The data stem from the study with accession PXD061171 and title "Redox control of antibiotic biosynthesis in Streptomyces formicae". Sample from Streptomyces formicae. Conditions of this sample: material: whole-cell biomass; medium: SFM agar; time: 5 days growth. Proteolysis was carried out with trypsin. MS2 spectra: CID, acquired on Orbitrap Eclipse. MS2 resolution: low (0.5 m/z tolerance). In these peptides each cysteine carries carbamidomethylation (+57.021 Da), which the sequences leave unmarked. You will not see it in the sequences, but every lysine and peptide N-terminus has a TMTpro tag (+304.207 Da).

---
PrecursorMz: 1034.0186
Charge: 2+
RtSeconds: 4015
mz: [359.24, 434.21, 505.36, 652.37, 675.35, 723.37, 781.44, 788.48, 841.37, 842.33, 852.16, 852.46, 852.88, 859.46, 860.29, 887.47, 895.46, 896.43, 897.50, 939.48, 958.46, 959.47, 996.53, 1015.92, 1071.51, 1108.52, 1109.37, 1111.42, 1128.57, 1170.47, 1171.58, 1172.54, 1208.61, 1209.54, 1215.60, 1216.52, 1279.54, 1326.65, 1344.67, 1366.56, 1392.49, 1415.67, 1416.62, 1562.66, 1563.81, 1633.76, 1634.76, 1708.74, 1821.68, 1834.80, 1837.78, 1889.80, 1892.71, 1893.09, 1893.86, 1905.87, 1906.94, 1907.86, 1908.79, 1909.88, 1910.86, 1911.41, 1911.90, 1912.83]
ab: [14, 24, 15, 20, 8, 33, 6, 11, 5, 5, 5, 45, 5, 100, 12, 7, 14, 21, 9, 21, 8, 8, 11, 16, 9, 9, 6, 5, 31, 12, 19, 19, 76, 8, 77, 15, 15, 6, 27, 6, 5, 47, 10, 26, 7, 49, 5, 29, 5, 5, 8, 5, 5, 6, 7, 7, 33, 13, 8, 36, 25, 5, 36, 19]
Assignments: 359.24 y3, 434.21 b1, 505.36 b2, 652.37 b3, 723.37 b4, 788.48 y7, 841.37 y8-H2O, 852.46 b5, 859.46 y8, 860.29 y8 isotope, 939.48 b6, 996.53 b7, 1071.51 y10, 1128.57 y11, 1208.61 b9, 1209.54 b9 isotope, 1215.60 y12, 1216.52 y12 isotope, 1279.54 b10, 1326.65 y13-H2O, 1344.67 y13, 1366.56 b11, 1415.67 y14, 1416.62 y14 isotope, 1562.66 y15, 1563.81 y15 isotope, 1633.76 y16, 1634.76 y16 isotope, 1708.74 b14, 1893.09 b16
Proposed peptide: EAFAESGPDASLNDIAR (99%)
Monoisotopic mass: 2066.0241 Da | Precursor error: -0.7 ppm | Explained intensity: 65% | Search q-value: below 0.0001 | Source protein: Transcriptional regulator, TetR family (KY5_5410c, A0A291QFU1) | Organism: Streptomyces formicae | Neutral mass: 2066.023 Da